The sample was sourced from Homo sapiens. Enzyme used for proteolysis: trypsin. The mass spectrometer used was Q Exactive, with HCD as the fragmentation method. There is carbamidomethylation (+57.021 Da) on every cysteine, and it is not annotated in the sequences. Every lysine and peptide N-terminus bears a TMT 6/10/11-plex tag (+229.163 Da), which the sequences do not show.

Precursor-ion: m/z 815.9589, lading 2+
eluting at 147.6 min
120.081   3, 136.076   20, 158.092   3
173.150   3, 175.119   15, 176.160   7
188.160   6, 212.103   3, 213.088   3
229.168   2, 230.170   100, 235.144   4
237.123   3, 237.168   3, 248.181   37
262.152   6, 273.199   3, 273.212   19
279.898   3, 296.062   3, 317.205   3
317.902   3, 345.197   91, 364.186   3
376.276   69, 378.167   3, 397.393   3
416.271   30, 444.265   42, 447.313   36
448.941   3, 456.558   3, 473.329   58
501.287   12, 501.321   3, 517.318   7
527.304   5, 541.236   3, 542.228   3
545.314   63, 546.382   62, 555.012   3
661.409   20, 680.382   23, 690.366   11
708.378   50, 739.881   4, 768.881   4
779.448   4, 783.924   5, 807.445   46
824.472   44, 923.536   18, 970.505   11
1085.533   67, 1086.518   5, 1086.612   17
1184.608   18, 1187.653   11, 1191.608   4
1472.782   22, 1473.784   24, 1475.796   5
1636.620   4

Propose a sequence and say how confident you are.
* DVTYVYDVAK 99%

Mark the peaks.
230.17 -> whole tag, 345.20 -> b1, 376.28 -> y1, 1085.53 -> b7, 545.31 -> b3, 546.38 -> y3, 708.38 -> b4, 807.45 -> b5, 824.47 -> y5, 444.27 -> b2, 447.31 -> y2, 416.27 -> a2, 680.38 -> a4, 136.08 -> immonium Y, 661.41 -> y4, 923.54 -> y6, 1184.61 -> b8, 1086.61 -> y7, 970.51 -> b6, 690.37 -> b4-H2O, 1187.65 -> y8, 517.32 -> a3, 527.30 -> b3-H2O, 779.45 -> a5, 317.21 -> a1, 378.17 -> int(VYD), 364.19 -> int(VTY)

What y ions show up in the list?
y1, y2, y3, y4, y5, y6, y7 and y8.

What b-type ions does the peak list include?
b1, b2, b3, b4, b5, b6, b7 and b8.

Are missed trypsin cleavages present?
Missed cleavages: none.

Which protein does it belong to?
Serine/threonine-protein kinase Nek7 (NEK7, Q8TDX7), residues 284 to 293.